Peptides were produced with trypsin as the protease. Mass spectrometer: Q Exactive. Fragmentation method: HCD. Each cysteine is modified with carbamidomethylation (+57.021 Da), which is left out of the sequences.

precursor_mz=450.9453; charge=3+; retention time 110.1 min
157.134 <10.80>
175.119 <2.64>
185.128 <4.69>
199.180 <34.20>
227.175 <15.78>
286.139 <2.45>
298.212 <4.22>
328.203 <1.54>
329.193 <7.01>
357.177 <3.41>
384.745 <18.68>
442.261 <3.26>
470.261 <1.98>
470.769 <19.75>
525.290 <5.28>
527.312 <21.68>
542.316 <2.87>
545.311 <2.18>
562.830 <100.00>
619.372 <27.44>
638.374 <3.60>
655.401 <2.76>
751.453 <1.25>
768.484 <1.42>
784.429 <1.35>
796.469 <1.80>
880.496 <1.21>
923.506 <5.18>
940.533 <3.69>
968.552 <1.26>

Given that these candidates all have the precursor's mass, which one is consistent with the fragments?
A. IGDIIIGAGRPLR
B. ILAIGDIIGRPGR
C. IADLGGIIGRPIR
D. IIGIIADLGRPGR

Answer: B

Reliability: confident
Peaks accounted for: internal-LA-CO at 157.134 | y1+ at 175.119 | internal-LA at 185.128 | a2+ at 199.180 | b2+ at 227.175 | internal-IGD at 286.139 | b3+ at 298.212 | y6++ at 328.203 | y3+ at 329.193 | internal-AIGD at 357.177 | y7++ at 384.745 | y8++ at 442.261 | y9++ at 470.769 | y5-NH3+ at 525.290 | y10++ at 527.312 | y5+ at 542.316 | y11++ at 562.830 | y12++ at 619.372 | y6-NH3+ at 638.374 | y6+ at 655.401 | y7-NH3+ at 751.453 | y7+ at 768.484 | y9-NH3+ at 923.506 | y9+ at 940.533